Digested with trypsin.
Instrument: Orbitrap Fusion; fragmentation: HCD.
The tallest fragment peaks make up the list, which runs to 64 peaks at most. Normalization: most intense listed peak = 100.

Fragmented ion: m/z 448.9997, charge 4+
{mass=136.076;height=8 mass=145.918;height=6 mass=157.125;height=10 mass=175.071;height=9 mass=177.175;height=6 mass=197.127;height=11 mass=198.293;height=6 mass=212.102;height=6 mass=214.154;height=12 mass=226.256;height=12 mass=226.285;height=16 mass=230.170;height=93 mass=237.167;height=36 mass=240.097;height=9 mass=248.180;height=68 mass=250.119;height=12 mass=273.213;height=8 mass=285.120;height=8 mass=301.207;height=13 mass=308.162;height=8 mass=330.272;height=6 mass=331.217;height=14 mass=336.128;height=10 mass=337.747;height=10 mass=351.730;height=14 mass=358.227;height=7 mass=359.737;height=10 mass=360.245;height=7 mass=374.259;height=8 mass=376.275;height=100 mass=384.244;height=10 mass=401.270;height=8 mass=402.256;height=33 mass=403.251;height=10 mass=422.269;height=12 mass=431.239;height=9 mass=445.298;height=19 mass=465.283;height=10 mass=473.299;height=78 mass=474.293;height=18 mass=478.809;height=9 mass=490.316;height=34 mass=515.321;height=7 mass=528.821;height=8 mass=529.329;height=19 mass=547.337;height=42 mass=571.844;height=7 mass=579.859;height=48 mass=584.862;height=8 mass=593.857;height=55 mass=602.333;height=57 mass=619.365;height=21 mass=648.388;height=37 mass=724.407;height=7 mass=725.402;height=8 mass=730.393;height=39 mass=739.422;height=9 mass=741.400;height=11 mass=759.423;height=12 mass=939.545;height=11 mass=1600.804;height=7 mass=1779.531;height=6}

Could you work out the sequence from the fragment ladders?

Since the precursor at m/z 448.9997 has charge 4+, its neutral mass is 1791.970 Da.

The y-ion series, read from the C-terminus, with a start of 19.018 (water plus a proton):
y1 376.275: +357.257 = K(+229.16)
y2 490.316: +114.041 = N
y3 547.337: +57.021 = G
y4 648.388: +101.051 = T
Last y ion to whole peptide (MH+): 1144.59 = an open gap

b ladder, read from the N-terminal end, beginning with a proton (1.007):
b1 301.207: +300.200 = A with the terminal +229.16
b2 402.256: +101.049 = T
b3 473.299: +71.043 = A
b4 602.333: +129.034 = E
b5 730.393: +128.060 = Q

Between the cleavages of b 730.393 and y 648.388, by the precursor mass: 415.20 = an open gap

From these steps alone: [+229.1629]-ATAEQ[415.20]TGNK[+229.1629].

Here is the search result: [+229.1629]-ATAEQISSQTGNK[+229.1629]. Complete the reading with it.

ISSQ weighs 415.207, for the gap of 415.20.
The whole peptide comes to 1791.973 Da, against 1791.970 measured.

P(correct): 0.99
Peaks accounted for: {"int. SS": 175.071, "tag ion": 230.170, "a1": 273.213, "b1": 301.207, "a2": 374.259, "y1": 376.275, "b2-18": 384.244, "b2": 402.256, "a3": 445.298, "b3": 473.299, "y2": 490.316, "y3-18": 529.329, "y3": 547.337, "b4": 602.333, "y4": 648.388, "b5": 730.393, "y5-17": 759.423}